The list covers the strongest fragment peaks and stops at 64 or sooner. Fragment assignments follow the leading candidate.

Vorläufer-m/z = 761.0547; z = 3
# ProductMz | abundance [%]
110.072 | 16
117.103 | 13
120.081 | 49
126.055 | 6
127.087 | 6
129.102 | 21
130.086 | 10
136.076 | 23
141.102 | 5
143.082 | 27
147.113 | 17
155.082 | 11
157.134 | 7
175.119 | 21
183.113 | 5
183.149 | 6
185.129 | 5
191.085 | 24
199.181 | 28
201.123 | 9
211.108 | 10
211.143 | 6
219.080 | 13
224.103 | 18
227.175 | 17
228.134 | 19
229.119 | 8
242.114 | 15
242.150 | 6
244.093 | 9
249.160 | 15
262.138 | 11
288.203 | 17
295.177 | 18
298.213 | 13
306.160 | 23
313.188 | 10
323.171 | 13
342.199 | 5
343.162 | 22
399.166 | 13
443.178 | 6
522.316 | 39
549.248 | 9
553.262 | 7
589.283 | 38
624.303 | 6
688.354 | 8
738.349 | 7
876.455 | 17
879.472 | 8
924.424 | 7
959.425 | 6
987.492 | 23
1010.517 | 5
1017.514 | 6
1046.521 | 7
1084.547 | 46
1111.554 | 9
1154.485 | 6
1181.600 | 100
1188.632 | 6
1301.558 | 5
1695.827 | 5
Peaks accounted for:
ion	m/z
y1+	147.113
y2+	262.138
y5+	589.283
y6+	688.354
y9+	1017.514
b2+	228.134
b3+	343.162
b18++	1010.517
y1-H2O+	129.102
y1-NH3+	130.086
b2-NH3+	211.108
imm H	110.072
Peptide matches:
  VQDIIQESTLHDTIVPTEDK 90%
Modified residues: none
Elemental formula: C98H161N25O37
Calculated mass: 2280.1485 Da
Matched intensity: 19%
Bonds covered: 7 of 19
Order not fixed by the main ion series: V1-Q2, I4-H11, D12-I14, P16-E18

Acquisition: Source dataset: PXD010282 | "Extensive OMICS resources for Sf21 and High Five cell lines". The study covers Spodoptera frugiperda and Trichoplusia ni. Experimental condition: strain: Sf21; material: cells; extract: tryptic peptides, high pH reversed-phase prefractionated; method: MaxQuant Andromeda peak list, HCD FTMS. Digested with trypsin. The software merged each recognised isotope cluster into one peak at charge 1.